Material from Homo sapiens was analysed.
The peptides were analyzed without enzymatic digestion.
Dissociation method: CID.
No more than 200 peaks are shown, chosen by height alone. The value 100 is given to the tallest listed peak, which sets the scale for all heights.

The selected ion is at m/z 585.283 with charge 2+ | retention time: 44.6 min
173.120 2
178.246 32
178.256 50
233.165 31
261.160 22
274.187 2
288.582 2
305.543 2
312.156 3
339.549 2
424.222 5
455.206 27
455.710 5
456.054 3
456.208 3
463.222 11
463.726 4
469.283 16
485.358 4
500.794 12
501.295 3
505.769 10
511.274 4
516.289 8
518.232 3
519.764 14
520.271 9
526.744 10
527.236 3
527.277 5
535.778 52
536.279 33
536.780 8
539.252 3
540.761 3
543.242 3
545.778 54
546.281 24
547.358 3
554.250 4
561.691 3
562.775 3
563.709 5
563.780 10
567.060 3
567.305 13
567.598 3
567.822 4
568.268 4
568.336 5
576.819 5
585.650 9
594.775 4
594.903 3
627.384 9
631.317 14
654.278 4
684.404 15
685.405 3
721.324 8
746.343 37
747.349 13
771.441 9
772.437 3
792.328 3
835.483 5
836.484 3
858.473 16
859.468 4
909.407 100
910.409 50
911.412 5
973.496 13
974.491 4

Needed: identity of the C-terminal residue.
V (valine).

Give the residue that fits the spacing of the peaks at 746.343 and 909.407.
The gap amounts to 163.064; the matching residue is tyrosine (Y) at residue mass 163.063.

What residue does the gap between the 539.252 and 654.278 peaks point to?
For a gap of 115.026, the match is aspartate (D), with residue mass 115.027.

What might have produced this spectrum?
- FLYDDNQRV - firm, 99%

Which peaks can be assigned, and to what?
233.165 = a(2); 261.160 = b(2); 274.187 = y(2); 424.222 = b(3); 455.206 = y(7)^2; 455.710 = y(7)^2 isotope; 456.208 = y(7)^2 2nd isotope; 516.289 = y(4); 518.232 = b(8)-NH3^2; 526.744 = b(8)^2; 539.252 = b(4); 631.317 = y(5); 654.278 = b(5); 746.343 = y(6); 747.349 = y(6) isotope; 909.407 = y(7); 910.409 = y(7) isotope; 911.412 = y(7) 2nd isotope
Likely interfering peptide: VPDSSGPERIL [z=2] - 312.156 = b(3); 543.242 = b(6); 627.384 = y(5); 684.404 = y(6); 771.441 = y(7); 858.473 = y(8); 973.496 = y(9)